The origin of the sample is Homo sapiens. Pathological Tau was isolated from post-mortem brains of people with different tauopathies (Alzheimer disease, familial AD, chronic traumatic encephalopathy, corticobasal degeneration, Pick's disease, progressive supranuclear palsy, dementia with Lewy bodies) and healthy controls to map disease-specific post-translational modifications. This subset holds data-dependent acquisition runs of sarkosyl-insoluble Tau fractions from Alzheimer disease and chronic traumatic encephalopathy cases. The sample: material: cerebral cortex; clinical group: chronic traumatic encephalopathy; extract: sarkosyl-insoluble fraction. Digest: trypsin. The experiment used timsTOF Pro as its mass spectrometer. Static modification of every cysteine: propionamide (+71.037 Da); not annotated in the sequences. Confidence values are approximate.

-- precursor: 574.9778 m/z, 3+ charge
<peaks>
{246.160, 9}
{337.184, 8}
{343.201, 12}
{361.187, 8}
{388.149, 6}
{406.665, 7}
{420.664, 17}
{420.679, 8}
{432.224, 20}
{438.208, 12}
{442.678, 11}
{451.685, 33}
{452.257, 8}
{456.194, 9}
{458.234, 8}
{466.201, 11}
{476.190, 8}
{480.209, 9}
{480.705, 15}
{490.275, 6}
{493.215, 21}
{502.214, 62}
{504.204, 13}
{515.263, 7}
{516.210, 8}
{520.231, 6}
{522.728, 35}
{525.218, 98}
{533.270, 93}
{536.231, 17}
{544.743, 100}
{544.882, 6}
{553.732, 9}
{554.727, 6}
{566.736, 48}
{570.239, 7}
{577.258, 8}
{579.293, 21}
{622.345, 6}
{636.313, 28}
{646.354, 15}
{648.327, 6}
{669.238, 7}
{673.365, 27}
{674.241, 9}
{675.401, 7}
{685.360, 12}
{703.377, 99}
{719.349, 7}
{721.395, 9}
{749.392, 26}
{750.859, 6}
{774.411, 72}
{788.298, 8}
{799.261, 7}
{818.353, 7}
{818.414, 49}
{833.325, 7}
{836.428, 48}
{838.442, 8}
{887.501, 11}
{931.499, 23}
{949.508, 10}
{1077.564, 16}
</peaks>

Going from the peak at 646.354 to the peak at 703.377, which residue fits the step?
With a residue mass of 57.021, glycine (G) matches the gap of 57.023.

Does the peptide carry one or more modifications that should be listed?
No reportable modification.

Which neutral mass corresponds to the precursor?
Result 1721.912 Da; calc: (m/z − 1.00728) × 3.

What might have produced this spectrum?
VDNHIGISIAGLTADAR (very strong, 99%)

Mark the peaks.
  703.377 y7
  533.270 y5
  774.411 y8
  818.414 b8-H2O
  836.428 b8
  636.313 b6
  673.365 b14-NH3²⁺
  749.392 b7
  931.499 b9-H2O
  579.293 b5
  432.224 y4
  1077.564 b11
  646.354 y6
  685.360 y7-H2O
  343.201 int AGLT
  466.201 b4
  887.501 y9
  949.508 b9
  246.160 y2
  361.187 y3
  515.263 y5-H2O

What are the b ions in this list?
b4, b5, b6, b7, b8, b9 and b11.

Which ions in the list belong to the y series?
y2, y3, y4, y5, y6, y7, y8 and y9.

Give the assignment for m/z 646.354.
m/z: 646.354 | Ion: y6 | Description: the last 6 residues (LTADAR), charge 1+